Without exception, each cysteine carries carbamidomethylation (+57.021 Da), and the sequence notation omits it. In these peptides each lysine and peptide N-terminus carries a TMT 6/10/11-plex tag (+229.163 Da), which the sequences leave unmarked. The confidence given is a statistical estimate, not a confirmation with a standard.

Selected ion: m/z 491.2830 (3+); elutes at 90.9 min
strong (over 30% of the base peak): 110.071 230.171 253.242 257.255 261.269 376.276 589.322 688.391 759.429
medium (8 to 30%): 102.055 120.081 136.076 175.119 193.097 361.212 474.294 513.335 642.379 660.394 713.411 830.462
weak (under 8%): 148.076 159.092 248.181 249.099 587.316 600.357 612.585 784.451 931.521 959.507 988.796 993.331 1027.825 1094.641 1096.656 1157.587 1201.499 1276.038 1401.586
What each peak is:
mz,ion
376.276,y1
513.335,y2
642.379,y3
713.411,y4
784.451,y5
361.212,b1
474.294,b2
589.322,b3
688.391,b4
759.429,b5
830.462,b6
959.507,b7
660.394,a4
102.055,imm(E)
110.071,imm(H)
230.171,tag ion
Top hit: MLDVAAEHK
Chance of being right: 0.99
Modified residues: only the fixed ones
Theoretical neutral mass: 1470.8270 Da
Share of listed intensity explained: 59%
Cleavages seen: 8 of 8
Protein match: Kinesin-like protein 6 (MGAL_10B076304, A0A8B6FW02)
Location: 893-901
Taxon: Mytilus galloprovincialis
Order not fixed by the main ion series: none

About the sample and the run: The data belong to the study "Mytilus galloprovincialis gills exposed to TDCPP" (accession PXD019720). organism=Mytilus galloprovincialis. Recorded for this sample: run type: fraction series; material: gills; mixed conditions: control, solvent control (acetone) and TDCPP 10 µg/L at 7 and 28 days; extract: high pH reversed-phase peptide fraction; fraction: fraction 4. Proteolysis was carried out with trypsin. Instrument | LTQ Orbitrap Elite.